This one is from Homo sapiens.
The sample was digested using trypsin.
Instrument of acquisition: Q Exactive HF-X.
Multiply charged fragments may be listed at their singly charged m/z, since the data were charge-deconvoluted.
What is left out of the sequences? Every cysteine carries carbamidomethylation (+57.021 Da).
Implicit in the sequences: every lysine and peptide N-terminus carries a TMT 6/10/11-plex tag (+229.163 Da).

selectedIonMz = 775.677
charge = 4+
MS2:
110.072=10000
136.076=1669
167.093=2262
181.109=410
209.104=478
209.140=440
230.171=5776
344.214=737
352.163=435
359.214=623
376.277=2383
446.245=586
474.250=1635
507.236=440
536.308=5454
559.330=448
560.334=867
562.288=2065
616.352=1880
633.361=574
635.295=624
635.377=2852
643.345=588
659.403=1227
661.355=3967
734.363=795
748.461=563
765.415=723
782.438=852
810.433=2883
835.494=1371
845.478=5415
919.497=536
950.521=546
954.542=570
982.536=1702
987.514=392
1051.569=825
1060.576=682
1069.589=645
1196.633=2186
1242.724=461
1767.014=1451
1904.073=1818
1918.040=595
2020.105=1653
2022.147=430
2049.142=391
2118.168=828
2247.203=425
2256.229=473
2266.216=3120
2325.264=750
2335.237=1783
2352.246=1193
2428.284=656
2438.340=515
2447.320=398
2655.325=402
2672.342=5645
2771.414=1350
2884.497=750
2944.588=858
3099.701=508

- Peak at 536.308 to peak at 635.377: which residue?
  Gap of 99.069 observed, consistent with residue mass 99.068 for valine (V).

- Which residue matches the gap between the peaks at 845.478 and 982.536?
  The residue matching the gap of 137.058 is histidine (H), residue mass 137.059.

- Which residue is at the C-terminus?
  Residue: lysine (K).

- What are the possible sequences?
  NMSVIAHVDHGKSTLTDSLVCK - 99%

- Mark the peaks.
  110.072 is imm H, 181.109 is int(AH-CO), 209.104 is int(AH), 230.171 is whole tag, 344.214 is b1+, 352.163 is int(HVD), 376.277 is y1+, 536.308 is y2+, 562.288 is b3+, 633.361 is a4+, 635.377 is y3+, 643.345 is b4-H2O+, 661.355 is b4+, 748.461 is y4+, 835.494 is y5+, 845.478 is b6+, 919.497 is y21+++, 950.521 is y6+, 954.542 is a7+, 982.536 is b7+, 1051.569 is y7+, 1196.633 is b9+, 1767.014 is y12+, 1904.073 is y13+, 1918.040 is b14-H2O+, 2049.142 is b15+, 2118.168 is y15+, 2247.203 is b17-H2O+, 2335.237 is b18-NH3+, 2352.246 is b18+, 2447.320 is b19-H2O+, 3099.701 is prec+

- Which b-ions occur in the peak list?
  b1, b3, b4, b6, b7, b9, b15 and b18.

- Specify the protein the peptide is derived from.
  Elongation factor 2 (EEF2, P13639), residues 21 to 42.

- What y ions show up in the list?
  y1, y2, y3, y4, y5, y6, y7, y12, y13, y15 and y21.

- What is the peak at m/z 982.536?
  The ion b7+ accounts for m/z 982.536: the first 7 residues (NMSVIAH), charge 1+.